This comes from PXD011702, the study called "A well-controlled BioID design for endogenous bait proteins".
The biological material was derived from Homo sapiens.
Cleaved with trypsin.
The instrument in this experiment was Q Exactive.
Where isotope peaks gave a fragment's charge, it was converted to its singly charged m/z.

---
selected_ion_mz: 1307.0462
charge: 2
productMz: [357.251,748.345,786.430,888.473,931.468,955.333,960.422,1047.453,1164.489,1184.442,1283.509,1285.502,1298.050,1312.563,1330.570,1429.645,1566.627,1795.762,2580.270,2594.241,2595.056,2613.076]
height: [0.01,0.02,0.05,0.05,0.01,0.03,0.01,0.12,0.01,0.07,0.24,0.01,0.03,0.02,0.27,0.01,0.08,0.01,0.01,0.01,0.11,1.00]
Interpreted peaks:
748.345: y6+
960.422: y8+
1047.453: y9+
1330.570: y12+
1429.645: y13+
955.333: b10+
1184.442: b12+
1283.509: b13+
1566.627: b16+
1312.563: y12-H2O+
2613.076: parent+
First choice: GGGDEESGEHTQVPADSPDSQEEQK
Estimated confidence: very likely, 90%
Modifications: none; Chemical formula: C103H157N31O49; Calculated monoisotopic mass: 2612.0746 Da; Mass error: +1.2 ppm; Bond coverage: 6 of 24; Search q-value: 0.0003; Source protein: A-kinase anchor protein 12 (AKAP12, Q02952); Organism: Homo sapiens; Observed mass: 2612.078 Da; Order not fixed by the main ion series: G1-H10, T11-Q12, P14-D16, P18-D19, S20-K25